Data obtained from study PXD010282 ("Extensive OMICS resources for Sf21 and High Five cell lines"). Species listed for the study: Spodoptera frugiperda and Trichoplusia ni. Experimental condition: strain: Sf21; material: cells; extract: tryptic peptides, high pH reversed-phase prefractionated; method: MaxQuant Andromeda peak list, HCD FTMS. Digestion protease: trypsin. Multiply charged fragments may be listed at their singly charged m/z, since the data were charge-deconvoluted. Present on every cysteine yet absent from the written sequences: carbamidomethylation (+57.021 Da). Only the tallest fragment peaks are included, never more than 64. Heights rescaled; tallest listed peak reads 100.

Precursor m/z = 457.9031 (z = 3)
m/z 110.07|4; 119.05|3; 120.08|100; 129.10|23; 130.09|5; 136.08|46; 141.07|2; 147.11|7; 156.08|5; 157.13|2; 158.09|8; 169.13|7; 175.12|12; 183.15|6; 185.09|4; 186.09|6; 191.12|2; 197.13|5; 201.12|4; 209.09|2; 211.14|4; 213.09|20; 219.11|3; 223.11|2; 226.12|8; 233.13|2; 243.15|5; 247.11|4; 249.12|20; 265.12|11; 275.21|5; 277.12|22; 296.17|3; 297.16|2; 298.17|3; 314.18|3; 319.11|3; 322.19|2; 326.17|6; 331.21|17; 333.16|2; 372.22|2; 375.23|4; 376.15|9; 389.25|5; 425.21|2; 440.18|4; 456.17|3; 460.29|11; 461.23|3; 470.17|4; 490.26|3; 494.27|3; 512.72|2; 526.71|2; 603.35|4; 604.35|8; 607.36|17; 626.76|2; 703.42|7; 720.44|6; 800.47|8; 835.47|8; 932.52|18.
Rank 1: FEYPDIFANKK
Certainty: 99%
Calculated monoisotopic mass: 1370.6871 Da
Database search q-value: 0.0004
Protein match: Large ribosomal subunit protein uL23m (LOC118274092, A0A2H1WAQ1)
Taxon: Spodoptera frugiperda
Measured neutral mass: 1370.687 Da
Stretches of unproven order: F1-E2
Identified fragments: y1 (147.11) | y2 (275.21) | y3 (389.25) | y4 (460.29) | y5 (607.36) | y6 (720.44) | y7 (835.47) | y8 (932.52) | b2 (277.12) | b3 (440.18) | y1-H2O (129.10) | y1-NH3 (130.09) | y3-NH3 (372.22) | y6-NH3 (703.42) | a2 (249.12) | int PD-CO (185.09) | int FA-CO (191.12) | int PD (213.09) | int FA (219.11) | int NK (243.15) | int ANK (314.18) | int PDI (326.17) | int FAN (333.16) | int YPD (376.15) | Imm-F (120.08) | Imm-Y (136.08)